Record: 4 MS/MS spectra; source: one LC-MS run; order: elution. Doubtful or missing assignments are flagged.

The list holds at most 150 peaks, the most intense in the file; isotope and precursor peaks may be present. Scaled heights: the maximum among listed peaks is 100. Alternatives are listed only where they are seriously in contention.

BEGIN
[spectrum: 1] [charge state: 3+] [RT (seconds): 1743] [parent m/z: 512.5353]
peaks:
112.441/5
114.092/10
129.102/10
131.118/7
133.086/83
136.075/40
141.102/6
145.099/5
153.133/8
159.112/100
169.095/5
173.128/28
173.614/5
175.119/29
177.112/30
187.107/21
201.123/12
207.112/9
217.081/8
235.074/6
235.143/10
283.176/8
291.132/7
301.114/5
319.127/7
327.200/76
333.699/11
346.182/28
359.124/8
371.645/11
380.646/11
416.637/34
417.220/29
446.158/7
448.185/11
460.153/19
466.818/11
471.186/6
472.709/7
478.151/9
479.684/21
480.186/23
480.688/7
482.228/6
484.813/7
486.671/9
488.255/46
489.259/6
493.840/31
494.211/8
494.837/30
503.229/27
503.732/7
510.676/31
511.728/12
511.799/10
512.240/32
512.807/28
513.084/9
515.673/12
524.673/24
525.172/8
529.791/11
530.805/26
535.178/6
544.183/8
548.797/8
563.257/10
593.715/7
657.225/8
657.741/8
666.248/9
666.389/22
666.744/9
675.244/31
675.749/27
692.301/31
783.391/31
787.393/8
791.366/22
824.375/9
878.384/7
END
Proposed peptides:
1) SVYVDDDSEAAGNR, carrying a calcium ion in place of two protons (+37.947 Da) at an undetermined site, very likely, 90%
Observed mass: 1534.584 Da
Assignments: 136.075 -> Imm-Y; 159.112 -> a2+; 169.095 -> b2-H2O+; 175.119 -> y1+; 187.107 -> b2+; 346.182 -> y3+; 417.220 -> y4+; 478.151 -> y9-NH3++; 486.671 -> y9++; 488.255 -> y5+; 489.259 -> y5+ isotope; 535.178 -> y10-H2O++; 544.183 -> y10++; 593.715 -> y11++; 666.248 -> y12-H2O++; 666.744 -> y12-H2O++ isotope; 675.244 -> y12++; 675.749 -> y12++ isotope

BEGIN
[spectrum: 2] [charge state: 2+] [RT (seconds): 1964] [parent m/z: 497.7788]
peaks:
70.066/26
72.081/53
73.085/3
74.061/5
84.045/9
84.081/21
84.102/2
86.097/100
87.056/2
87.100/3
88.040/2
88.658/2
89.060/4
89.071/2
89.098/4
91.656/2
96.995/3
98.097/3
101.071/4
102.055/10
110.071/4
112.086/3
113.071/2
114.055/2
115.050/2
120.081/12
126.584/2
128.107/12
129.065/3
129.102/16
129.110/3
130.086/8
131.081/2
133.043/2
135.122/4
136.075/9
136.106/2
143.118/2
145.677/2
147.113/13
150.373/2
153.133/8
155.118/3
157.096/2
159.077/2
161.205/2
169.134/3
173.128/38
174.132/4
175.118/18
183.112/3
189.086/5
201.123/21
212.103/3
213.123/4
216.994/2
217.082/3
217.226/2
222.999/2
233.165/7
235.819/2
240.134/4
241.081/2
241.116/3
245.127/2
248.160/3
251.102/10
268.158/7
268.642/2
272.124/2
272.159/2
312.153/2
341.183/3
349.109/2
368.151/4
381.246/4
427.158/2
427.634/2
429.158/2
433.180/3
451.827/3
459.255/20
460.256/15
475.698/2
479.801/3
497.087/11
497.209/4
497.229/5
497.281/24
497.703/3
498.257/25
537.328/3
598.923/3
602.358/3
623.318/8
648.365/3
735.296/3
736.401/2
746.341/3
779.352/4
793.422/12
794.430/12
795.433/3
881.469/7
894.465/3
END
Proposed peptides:
1) LSEQGVLDK[Label:13C(6)], likely, 80%
Observed mass: 993.543 Da
Assignments: 72.081 -> Imm-V; 73.085 -> Imm-V isotope; 84.045 -> Imm-E-H2O; 86.097 -> Imm-L/I; 87.100 -> Imm-L/I isotope; 88.040 -> Imm-D; 101.071 -> Imm-Q; 102.055 -> Imm-E; 129.102 -> internal-GV-CO; 135.122 -> y1-H2O+; 136.106 -> y1-NH3+; 153.133 -> y1+; 157.096 -> internal-GV; 173.128 -> a2+; 174.132 -> a2+ isotope; 183.112 -> b2-H2O+; 189.086 -> internal-SE-CO; 201.123 -> b2+; 217.082 -> internal-SE; 268.158 -> y2+; 312.153 -> b3-H2O+; 381.246 -> y3+; 537.328 -> y5+; 648.365 -> y6-NH3+; 794.430 -> y7+; 795.433 -> y7+ isotope; 881.469 -> y8+

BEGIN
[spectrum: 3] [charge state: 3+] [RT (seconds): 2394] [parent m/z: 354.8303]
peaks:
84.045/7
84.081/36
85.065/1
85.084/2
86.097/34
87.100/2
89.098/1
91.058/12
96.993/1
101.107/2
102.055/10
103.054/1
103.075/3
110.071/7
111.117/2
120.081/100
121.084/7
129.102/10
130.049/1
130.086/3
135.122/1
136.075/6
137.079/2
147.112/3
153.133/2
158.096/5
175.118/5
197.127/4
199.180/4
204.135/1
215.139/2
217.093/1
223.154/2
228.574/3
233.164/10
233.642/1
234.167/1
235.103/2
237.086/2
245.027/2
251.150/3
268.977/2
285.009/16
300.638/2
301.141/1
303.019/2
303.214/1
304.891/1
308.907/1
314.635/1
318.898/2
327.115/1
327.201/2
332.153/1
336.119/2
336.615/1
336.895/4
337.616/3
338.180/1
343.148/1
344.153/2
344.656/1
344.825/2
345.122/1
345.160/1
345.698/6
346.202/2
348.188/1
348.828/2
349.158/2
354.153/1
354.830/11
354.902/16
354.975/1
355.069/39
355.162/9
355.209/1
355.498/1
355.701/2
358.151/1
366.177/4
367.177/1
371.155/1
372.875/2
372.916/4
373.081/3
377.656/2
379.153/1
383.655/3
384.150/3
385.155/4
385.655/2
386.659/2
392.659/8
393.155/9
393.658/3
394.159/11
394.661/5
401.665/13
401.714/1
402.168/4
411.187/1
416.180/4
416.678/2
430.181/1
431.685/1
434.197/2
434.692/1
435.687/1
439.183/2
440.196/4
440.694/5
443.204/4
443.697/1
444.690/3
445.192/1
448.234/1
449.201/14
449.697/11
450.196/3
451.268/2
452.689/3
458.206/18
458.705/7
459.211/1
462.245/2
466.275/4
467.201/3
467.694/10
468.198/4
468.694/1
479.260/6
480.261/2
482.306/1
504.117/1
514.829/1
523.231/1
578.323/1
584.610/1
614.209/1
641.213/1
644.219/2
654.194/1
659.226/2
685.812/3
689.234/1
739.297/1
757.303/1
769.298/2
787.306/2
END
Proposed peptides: none found
Observed mass: 1061.469 Da

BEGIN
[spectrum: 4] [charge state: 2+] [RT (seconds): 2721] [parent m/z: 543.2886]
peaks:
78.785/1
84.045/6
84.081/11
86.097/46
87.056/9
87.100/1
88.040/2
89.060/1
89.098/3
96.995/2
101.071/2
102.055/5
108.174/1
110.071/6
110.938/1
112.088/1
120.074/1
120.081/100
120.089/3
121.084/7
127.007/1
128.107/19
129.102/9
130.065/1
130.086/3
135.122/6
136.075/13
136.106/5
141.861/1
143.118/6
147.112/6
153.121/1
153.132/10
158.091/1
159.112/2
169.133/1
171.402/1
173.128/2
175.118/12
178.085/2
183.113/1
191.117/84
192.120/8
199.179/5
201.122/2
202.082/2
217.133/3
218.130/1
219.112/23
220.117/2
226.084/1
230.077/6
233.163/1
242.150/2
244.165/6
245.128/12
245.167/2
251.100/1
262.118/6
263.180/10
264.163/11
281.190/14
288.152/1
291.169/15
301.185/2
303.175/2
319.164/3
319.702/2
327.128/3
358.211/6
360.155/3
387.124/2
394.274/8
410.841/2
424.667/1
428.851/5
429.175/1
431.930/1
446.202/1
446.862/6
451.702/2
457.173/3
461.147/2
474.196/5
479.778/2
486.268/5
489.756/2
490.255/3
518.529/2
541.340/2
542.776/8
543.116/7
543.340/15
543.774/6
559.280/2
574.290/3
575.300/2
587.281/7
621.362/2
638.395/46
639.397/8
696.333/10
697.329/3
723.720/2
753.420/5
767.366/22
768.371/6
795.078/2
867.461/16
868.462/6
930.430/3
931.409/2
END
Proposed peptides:
1) AFNDPFIQK[Label:13C(6)], near certain, 99%
PTMs: a heavy SILAC label on K9 | Bond coverage: 7 of 8 | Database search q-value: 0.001 | Observed mass: 1084.563 Da
Assignments: 84.045 -> Imm-Q-NH3; 86.097 -> Imm-L/I; 87.056 -> Imm-N; 87.100 -> Imm-L/I isotope; 88.040 -> Imm-D; 101.071 -> Imm-Q; 120.081 -> Imm-F; 121.084 -> Imm-F isotope; 135.122 -> y1-H2O+; 136.106 -> y1-NH3+; 153.132 -> y1+; 191.117 -> a2+; 192.120 -> a2+ isotope; 202.082 -> internal-ND-CO; 217.133 -> internal-PF-CO; 219.112 -> b2+; 220.117 -> b2+ isotope; 230.077 -> internal-ND; 242.150 -> internal-IQ; 245.128 -> internal-PF; 262.118 -> internal-FN; 263.180 -> y2-H2O+; 264.163 -> y2-NH3+; 281.190 -> y2+; 319.702 -> y5++; 327.128 -> internal-NDP; 358.211 -> internal-PFI; 360.155 -> internal-DPF; 394.274 -> y3+; 474.196 -> internal-FNDP; 486.268 -> internal-PFIQ; 541.340 -> y4+; 621.362 -> y5-NH3+; 638.395 -> y5+; 639.397 -> y5+ isotope; 753.420 -> y6+; 867.461 -> y7+; 868.462 -> y7+ isotope

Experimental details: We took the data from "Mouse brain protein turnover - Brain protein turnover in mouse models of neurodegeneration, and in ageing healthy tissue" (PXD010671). Sampled organism(s): Mus musculus. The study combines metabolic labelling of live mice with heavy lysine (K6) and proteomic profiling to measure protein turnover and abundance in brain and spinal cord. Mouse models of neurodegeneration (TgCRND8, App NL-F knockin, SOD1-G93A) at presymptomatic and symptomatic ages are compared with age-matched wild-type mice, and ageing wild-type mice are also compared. Recorded for this sample: medium: heavy lysine (13C6-lysine) diet. The enzyme used for digestion was trypsin. Peptides were fragmented with HCD and the spectra were recorded on Q Exactive.